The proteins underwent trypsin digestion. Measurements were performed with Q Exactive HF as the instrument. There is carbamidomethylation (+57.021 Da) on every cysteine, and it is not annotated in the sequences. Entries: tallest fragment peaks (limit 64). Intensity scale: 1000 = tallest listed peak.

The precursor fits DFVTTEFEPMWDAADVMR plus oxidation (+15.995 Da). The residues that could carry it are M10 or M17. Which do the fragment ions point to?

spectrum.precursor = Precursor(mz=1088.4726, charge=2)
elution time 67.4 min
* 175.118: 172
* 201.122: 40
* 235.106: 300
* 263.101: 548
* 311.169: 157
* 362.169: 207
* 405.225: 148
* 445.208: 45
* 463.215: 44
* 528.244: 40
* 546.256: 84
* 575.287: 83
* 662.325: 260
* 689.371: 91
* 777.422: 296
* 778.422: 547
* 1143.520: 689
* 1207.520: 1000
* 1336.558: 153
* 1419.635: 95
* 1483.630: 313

Judged by y3 at 405.225 and y6 at 662.325, the fit is to M10 and not to M17. The site is M10, that is, DFVTTEFEPM[+15.9949]WDAADVMR.

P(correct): 0.98
Explained peaks: y10 1207.520; y10-CH4SO 1143.520; b2 263.101; y12 1483.630; a2 235.106; y6 662.325; b3 362.169; y1 175.118; y11 1336.558; y3 405.225; y12-CH4SO 1419.635; b5-H2O 546.256; b4-H2O 445.208; b4 463.215; VT internal 201.122